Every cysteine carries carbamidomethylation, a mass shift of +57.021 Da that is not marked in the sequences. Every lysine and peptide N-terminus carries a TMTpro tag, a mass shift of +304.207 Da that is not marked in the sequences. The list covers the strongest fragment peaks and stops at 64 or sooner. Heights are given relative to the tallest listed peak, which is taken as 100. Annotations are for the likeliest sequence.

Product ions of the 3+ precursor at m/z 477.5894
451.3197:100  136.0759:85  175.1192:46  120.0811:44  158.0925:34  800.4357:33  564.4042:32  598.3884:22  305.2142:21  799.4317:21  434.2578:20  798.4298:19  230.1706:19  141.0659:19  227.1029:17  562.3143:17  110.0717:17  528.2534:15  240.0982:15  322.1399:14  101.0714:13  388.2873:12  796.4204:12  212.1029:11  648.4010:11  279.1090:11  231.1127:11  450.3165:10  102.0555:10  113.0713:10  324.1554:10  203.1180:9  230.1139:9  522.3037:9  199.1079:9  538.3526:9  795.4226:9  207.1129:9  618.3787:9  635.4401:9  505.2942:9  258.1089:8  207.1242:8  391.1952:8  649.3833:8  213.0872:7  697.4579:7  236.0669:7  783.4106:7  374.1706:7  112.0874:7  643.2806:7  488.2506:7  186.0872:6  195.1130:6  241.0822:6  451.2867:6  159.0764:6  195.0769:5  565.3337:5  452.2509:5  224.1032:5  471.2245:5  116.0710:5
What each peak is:
- 101.0714: imm(Q)
- 102.0555: imm(E)
- 110.0717: imm(H)
- 112.0874: imm(R-NH3)
- 158.0925: y1-NH3+
- 175.1192: y1+
- 305.2142: whole tag
- 322.1399: y5++
- 374.1706: y3-NH3+
- 391.1952: y3+
- 434.2578: b1+
- 528.2534: y4+
- 562.3143: b2+
- 643.2806: y5+
Assignment: EQLLDHSER
Probability correct: 99%
PTMs: only the fixed ones
Calculated monoisotopic mass: 1429.7486 Da
Precursor error: -1.6 ppm
Matched intensity: 24%
Cleavages seen: 6 of 8
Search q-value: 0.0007
Observed mass: 1429.746 Da

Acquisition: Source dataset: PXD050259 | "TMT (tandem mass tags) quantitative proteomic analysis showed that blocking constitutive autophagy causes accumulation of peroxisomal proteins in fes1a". Sample origin: Arabidopsis thaliana. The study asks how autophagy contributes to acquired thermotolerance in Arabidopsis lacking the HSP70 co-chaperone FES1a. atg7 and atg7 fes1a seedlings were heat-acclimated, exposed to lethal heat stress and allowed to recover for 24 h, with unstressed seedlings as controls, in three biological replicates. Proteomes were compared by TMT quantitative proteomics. Recorded for this sample: material: seedlings; medium: MS solid medium. Digestion: trypsin. The instrument was Q Exactive HF, and the fragmentation method was HCD.